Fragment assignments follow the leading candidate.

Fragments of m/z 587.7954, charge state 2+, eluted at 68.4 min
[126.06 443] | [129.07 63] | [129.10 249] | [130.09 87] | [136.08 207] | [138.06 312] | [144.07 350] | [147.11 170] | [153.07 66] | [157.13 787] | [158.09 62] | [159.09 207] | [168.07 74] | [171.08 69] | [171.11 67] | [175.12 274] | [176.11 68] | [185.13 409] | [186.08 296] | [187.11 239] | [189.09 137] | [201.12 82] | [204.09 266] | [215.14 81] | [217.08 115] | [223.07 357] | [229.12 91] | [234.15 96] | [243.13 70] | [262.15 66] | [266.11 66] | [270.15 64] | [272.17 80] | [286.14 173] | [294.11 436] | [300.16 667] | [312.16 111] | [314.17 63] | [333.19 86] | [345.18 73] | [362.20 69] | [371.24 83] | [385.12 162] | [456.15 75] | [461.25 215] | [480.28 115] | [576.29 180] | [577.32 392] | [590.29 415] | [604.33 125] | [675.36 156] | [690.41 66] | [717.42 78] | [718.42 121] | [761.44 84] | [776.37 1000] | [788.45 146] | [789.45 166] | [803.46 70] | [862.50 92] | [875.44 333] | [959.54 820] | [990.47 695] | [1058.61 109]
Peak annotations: 175.12 (y1 +R), 262.15 (y2 +S), 333.19 (y3 +A), 461.25 (y4 +Q), 590.29 (y5 +E), 776.37 (y6 +W), 875.44 (y7 +V), 990.47 (y8 +D), 185.13 (b2 +AL), 300.16 (b3 +D), 158.09 (y1-NH3), 157.13 (a2), 159.09 (immonium W)
Likeliest peptide: ALDVWEQASR
Probability correct: 99%
Close rivals: none in contention
Formula: C51H79N15O17 | Monoisotopic mass: 1173.5778 Da | Mass error: -1.4 ppm | Share of listed intensity explained: 39% | Bond coverage: 8 of 9 | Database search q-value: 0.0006 | Protein match: Peptidase metallopeptidase domain-containing protein (A0A8R2AR74) | Residues: 315-324 | Neutral mass: 1173.576 Da | Residues the ladder does not order: A1-L2

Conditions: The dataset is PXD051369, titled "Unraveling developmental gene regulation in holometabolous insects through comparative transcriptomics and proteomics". Sample source (organism): Bombyx mori. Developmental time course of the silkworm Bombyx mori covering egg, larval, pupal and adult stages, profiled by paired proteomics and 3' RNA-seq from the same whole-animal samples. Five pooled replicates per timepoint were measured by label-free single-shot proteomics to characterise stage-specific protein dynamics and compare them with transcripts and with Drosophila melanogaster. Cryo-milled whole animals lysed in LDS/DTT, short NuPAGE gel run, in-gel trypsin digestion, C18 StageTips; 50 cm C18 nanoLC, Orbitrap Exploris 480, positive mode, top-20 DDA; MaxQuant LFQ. The sample: material: whole animal; time: pupa, day 3 post-pupation; stage: pupa. Cleaved with trypsin. Fragment spectra were generated by HCD and measured on Orbitrap Exploris 480.